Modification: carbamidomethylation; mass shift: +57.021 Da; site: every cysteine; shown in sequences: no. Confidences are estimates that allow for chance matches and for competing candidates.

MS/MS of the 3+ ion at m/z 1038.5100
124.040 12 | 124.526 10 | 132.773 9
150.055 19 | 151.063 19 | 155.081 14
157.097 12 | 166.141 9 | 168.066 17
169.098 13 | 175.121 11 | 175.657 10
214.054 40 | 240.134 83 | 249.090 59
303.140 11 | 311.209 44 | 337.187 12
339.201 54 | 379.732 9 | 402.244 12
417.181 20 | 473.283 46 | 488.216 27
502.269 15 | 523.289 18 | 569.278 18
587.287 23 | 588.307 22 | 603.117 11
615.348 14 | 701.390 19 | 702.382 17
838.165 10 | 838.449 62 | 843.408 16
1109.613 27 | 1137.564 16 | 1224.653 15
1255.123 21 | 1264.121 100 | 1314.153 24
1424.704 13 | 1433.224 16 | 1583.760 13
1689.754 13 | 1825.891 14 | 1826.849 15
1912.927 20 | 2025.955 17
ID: TMPSAVPGVTFLSGGQTEEDATVHLDAINR [very high, 99%]
Monoisotopic mass: 3112.5135 Da | Error: -1.7 ppm | Intensity explained: 49% | Neutral mass: 3112.508 Da | Residues whose order the peaks leave open: T1-S4, P7-V9, T10-F11, G14-Q16, T17-E19, A21-V23, I28-N29
Assigned peaks: internal PG = 155.081; internal GV = 157.097; y1 = 175.121; y3 = 402.244; b4 = 417.181; y4 = 473.283; b5 = 488.216; internal PGVTF = 502.269; b6-H2O = 569.278; b6 = 587.287; y5 = 588.307; internal PGVTFL = 615.348; y6 = 701.390; y7 = 838.449; y10 = 1109.613; y21^2 = 1137.564; y11 = 1224.653; b25-NH3^2 = 1255.123; y24^2 = 1264.121; y14 = 1583.760; y17 = 1825.891; y18 = 1912.927; y19 = 2025.955

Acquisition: The sample was digested using trypsin. Spectra from Q Exactive HF.